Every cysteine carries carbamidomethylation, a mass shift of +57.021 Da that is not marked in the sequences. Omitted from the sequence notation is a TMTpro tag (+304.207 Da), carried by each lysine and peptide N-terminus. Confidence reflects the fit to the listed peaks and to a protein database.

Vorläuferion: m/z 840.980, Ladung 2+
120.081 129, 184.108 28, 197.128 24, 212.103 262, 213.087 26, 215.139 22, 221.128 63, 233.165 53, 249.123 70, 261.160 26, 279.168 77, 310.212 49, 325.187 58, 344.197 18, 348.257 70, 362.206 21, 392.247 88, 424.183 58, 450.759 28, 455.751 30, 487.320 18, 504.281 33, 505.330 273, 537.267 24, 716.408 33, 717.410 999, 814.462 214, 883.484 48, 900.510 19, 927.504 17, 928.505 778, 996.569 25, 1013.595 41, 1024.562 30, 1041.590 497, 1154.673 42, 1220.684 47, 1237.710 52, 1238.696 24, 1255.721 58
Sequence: SLPDPNLITFLF - high
Modified residues: only the fixed ones | Formula: C75[13C]7H126N14[15N]2O21 | Theoretical neutral mass: 1679.9459 Da | Cleavages seen: 9 of 11 | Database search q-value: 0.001 | Protein: Active breakpoint cluster region-related protein (Abr, A0A0G2JTR4) | Protein positions: 763-774 | Observed mass: 1679.945 Da | Order not shown by the fragments: P3-D4, L11-F12
Fragment annotation: 120.081: imm F, 184.108: int PN-CO, 197.128: int IT-H2O, 212.103: int PN, 213.087: int PD, 215.139: int IT, 221.128: int TF-CO, 249.123: int TF, 261.160: y_2-H2O, 279.168: y_2, 325.187: int PNL, 344.197: int ITF-H2O, 362.206: int ITF, 392.247: b_1, 424.183: int PDPN, 487.320: b_2-H2O, 505.330: b_2, 537.267: int PDPNL, 717.410: b_4, 814.462: b_5, 900.510: a_6, 928.505: b_6, 1013.595: a_7, 1024.562: b_7-NH3, 1041.590: b_7, 1154.673: b_8, 1237.710: b_9-H2O, 1238.696: b_9-NH3, 1255.721: b_9

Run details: The sample was sourced from Rattus norvegicus. Sample conditions: material: hippocampus; time: young adult (8 weeks old at start); tmt mix: ethanol gavage and water gavage rats; fraction: 14. The protease here was trypsin. Analysis was carried out on Q Exactive HF.